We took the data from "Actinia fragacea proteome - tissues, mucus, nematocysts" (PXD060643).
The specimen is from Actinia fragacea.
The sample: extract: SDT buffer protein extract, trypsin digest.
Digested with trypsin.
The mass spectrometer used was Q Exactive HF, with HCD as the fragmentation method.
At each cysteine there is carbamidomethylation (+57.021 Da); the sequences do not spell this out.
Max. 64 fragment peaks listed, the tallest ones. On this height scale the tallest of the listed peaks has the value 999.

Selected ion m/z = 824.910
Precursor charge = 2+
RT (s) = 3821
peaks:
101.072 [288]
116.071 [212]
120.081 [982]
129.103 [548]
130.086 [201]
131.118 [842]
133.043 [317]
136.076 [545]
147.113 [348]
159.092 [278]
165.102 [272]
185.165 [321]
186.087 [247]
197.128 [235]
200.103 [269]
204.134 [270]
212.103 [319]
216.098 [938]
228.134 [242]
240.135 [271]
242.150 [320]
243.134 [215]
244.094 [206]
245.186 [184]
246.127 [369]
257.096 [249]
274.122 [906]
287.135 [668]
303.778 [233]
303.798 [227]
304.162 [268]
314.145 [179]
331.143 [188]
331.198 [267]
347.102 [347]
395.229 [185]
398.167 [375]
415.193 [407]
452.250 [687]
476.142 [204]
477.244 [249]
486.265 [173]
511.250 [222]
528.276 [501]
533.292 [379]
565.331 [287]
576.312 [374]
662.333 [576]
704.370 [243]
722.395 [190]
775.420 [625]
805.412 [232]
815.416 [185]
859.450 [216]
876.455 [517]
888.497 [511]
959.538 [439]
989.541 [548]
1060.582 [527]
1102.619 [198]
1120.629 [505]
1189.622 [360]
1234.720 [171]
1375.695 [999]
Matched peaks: 129.103 [y1-H2O], 130.086 [y1-NH3], 133.043 [immonium C(cam)], 147.113 [y1], 204.134 [y2], 246.127 [a2], 274.122 [b2], 331.143 [b3], 347.102 [int. CGE], 476.142 [int. CGEE], 533.292 [y5], 662.333 [y6], 775.420 [y7], 888.497 [y8], 959.538 [y9], 1060.582 [y10], 1189.622 [y11], 1375.695 [y13]
Candidate: ICGEETALIESLEGK - 99%
Mods: only the fixed ones; Elemental formula: C69H117N17O27S; Calculated monoisotopic mass: 1647.8026 Da; Bonds covered: 11 of 14; Precursor neutral mass: 1647.805 Da; Termini: one end was not made by the enzyme